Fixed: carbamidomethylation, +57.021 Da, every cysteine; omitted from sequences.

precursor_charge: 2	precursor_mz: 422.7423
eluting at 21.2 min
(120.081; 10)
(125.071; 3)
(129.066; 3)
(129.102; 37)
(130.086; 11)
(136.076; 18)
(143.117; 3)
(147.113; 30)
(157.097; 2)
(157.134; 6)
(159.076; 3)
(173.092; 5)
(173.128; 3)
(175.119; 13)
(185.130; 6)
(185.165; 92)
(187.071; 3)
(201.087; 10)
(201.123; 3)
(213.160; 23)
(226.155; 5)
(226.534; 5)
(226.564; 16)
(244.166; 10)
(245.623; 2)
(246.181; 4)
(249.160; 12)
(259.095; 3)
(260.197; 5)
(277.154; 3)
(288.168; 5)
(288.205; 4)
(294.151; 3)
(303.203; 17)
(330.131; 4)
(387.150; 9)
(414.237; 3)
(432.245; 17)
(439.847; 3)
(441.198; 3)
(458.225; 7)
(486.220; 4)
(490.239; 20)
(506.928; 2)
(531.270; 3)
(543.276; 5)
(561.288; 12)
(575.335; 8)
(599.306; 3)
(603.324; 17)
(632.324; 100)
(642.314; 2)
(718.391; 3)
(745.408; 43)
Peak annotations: 147.11 is y1; 246.18 is y2; 303.20 is y3; 432.25 is y4; 561.29 is y5; 632.32 is y6; 745.41 is y7; 213.16 is b2; 599.31 is b6; 129.10 is y1-H2O; 130.09 is y1-NH3; 414.24 is y4-H2O; 543.28 is y5-H2O; 185.17 is a2; 157.10 is internal GV; 157.13 is internal LA-CO; 159.08 is internal EG-CO; 173.09 is internal AE-CO; 185.13 is internal LA; 187.07 is internal EG; 201.09 is internal AE; 330.13 is internal AEE; 387.15 is internal AEEG
Proposed peptides:
#1 VLAEEGVK: 99%
PTMs: none
Molecular formula: C37H65N9O13
Bonds covered: 7 of 7
Protein: FprA family A-type flavoprotein (CBS1_09745, A0ABX5QU41)
Measured neutral mass: 843.470 Da
Order not fixed by the main ion series: none

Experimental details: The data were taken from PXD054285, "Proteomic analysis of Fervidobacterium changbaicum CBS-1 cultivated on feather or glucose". In terms of species, the sample is from Fervidobacterium changbaicum. Conditions of this sample: strain: CBS-1; genome: CP026721. Digestion of the proteins employed trypsin. Run on Orbitrap Exploris 480.